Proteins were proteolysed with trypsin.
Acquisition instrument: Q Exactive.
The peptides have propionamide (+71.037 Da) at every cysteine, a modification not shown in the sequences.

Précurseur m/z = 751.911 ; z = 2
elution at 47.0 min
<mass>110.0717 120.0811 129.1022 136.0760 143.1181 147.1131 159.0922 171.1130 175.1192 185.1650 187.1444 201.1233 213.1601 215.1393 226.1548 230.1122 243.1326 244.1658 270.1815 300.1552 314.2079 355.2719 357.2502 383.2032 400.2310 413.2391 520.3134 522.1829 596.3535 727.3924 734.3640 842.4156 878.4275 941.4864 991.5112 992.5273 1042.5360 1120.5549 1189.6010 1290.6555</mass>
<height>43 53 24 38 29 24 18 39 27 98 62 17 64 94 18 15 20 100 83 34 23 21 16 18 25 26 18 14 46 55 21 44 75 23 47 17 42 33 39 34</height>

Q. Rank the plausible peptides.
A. TLVFTVDMPVPGAR
Probability correct: 99%

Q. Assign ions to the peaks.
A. 175.1192 [y(1)], 400.2310 [y(4)], 596.3535 [y(6)], 727.3924 [y(7)], 842.4156 [y(8)], 941.4864 [y(9)], 1042.5360 [y(10)], 1189.6010 [y(11)], 215.1393 [b(2)], 314.2079 [b(3)], 383.2032 [y(4)-NH3], 187.1444 [a(2)], 120.0811 [imm F]

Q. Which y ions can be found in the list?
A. y1, y4, y6, y7, y8, y9, y10 and y11.

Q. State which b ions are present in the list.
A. b2 and b3.

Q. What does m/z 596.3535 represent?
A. m/z 596.3535 is assigned as y(6), that is, the last 6 residues (PVPGAR), charge 1+.